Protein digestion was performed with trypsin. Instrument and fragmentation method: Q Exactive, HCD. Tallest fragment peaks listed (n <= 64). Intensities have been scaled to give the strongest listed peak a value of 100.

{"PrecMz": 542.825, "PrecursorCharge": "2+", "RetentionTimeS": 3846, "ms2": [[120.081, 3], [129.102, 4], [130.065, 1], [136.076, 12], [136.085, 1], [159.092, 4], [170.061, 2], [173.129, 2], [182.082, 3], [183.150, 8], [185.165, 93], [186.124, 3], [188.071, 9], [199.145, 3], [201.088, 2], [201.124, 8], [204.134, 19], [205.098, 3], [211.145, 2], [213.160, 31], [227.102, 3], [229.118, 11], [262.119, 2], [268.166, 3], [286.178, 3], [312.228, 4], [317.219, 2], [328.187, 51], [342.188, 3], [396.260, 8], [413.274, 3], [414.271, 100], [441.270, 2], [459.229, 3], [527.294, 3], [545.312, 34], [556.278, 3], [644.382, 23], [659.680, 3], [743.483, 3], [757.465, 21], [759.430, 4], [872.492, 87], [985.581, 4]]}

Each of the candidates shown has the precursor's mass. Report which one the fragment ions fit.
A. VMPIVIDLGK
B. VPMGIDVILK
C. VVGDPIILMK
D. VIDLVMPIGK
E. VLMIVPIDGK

VIDLVMPIGK, candidate D. The counts of b and y ions that match are 3 for A, 1 for B, 2 for C, 11 for D and 4 for E.

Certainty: very strong
Marked peaks:
y4	414.271
a2	185.165
y8	872.492
b3	328.187
y5	545.312
b2	213.160
y6	644.382
y7	757.465
y2	204.134
internal ID	229.118
internal ID-CO	201.124
internal PI-CO	183.150
y4-H2O	396.260
y9	985.581
y1-H2O	129.102
a4	413.274
internal MPI	342.188
internal PIG	268.166
y2-H2O	186.124
internal DLVM	459.229
b4	441.270
y3	317.219
internal PI	211.145